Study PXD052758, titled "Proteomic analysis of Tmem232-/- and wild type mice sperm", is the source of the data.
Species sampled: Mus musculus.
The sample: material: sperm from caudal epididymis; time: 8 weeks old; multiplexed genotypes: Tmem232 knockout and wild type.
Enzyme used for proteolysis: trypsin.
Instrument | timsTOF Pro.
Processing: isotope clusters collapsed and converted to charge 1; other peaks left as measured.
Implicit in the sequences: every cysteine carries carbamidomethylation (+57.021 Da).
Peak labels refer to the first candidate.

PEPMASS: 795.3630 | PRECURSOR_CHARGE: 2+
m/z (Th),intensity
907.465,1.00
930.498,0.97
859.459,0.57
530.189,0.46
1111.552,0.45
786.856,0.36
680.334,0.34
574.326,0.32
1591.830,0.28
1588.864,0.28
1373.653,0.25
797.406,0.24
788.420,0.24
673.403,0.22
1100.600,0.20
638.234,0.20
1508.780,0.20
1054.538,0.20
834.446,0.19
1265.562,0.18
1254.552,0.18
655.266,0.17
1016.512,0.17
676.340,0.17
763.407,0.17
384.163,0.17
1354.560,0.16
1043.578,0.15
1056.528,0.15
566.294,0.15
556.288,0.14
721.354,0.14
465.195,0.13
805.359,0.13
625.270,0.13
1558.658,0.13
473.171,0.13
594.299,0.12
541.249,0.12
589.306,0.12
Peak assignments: y4 (566.294), y5 (680.334), y7 (907.465), y8 (1054.538), y9 (1111.552), y9²⁺ (556.288), y10-NH3 (1254.552), prec-NH3²⁺ (786.856)
Proposed peptide: FGNCGFINNEYVR
Reliability: fairly high, 90%
Modified residues: only the fixed ones; Elemental formula: C70H100N20O21S; Calculated monoisotopic mass: 1588.7093 Da; Bond coverage: 5 of 12; Measured neutral mass: 1588.711 Da; Order not shown by the fragments: F1-C4, I7-N8, E10-R13